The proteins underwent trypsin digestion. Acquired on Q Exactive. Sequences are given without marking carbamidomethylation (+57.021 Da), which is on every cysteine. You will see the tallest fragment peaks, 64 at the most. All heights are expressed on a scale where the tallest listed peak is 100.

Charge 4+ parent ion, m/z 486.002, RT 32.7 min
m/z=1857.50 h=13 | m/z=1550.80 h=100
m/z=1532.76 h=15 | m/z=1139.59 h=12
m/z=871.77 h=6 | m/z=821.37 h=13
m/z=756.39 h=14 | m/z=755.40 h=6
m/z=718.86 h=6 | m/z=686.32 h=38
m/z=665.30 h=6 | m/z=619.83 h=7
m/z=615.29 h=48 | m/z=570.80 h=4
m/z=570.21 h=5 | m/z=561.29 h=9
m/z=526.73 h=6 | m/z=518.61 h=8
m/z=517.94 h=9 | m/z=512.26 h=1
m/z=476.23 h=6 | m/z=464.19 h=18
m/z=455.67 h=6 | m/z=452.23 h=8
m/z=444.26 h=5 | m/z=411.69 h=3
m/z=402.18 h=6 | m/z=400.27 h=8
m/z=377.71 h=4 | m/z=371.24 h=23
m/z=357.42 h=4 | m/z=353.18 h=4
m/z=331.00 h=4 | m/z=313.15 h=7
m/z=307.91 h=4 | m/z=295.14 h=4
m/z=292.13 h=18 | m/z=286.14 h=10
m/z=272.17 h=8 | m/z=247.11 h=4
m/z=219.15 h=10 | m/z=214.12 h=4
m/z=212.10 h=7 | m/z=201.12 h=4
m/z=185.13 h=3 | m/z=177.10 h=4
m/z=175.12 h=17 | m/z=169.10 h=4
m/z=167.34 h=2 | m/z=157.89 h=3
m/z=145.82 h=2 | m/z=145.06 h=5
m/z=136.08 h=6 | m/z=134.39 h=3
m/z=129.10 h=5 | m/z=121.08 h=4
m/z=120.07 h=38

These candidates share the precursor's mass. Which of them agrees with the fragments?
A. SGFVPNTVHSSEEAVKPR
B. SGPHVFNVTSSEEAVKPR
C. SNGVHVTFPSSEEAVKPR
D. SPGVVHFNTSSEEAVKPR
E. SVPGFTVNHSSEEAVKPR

A fits best. How many b and y ions does each candidate match? 8 for A, 5 for B, 4 for C, 4 for D and 5 for E.

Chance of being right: 0.99
Assignments: y1 175.12, y2 272.17, y3 400.27, y10 1139.59, y11++ 619.83, y14 1550.80, b2 145.06, b3 292.13, y10-H2O++ 561.29, y13-NH3++ 718.86, internal TV 201.12, internal PN 212.10, internal NTVH 452.23